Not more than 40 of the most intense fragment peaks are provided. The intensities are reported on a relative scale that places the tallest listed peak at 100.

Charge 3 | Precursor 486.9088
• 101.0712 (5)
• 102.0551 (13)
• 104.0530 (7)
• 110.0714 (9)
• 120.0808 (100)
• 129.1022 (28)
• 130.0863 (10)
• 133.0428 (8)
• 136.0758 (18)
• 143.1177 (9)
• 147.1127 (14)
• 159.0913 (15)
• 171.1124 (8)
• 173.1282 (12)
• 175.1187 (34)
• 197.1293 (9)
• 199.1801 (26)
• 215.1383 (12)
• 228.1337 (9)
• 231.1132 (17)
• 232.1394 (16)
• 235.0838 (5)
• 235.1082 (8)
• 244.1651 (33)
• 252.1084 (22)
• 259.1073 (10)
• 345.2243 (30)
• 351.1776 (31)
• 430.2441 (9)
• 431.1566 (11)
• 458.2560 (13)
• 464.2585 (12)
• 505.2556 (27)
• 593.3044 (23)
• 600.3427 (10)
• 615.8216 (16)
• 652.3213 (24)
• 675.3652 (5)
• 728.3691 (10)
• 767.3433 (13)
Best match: NHVLEVDFC[Carbamidomethyl]IGR (99%)
PTMs: carbamidomethylation on C9
Formula: C63H99N19O19S
Precursor mass error: -2.7 ppm
Explained intensity: 56%
Observed mass: 1457.705 Da
Fragment ions: 102.0551 Imm-E; 110.0714 Imm-H; 120.0808 Imm-F; 133.0428 Imm-C(cam); 143.1177 internal IG-CO; 171.1124 internal IG; 175.1187 y1+; 232.1394 y2+; 235.0838 b2-NH3+; 252.1084 b2+; 345.2243 y3+; 351.1776 b3+; 464.2585 b4+; 505.2556 y4+; 593.3044 b5+; 652.3213 y5+; 767.3433 y6+

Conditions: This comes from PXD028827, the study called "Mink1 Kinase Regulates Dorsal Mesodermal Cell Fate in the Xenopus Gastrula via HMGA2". Organism of origin: Xenopus tropicalis. Embryos lysed in RIPA buffer with protease and phosphatase inhibitors, soluble fraction kept, Bradford quantification; peptides split into enriched and flow-through fractions; LC-MS/MS on Orbitrap. The instrument was LTQ Orbitrap Elite.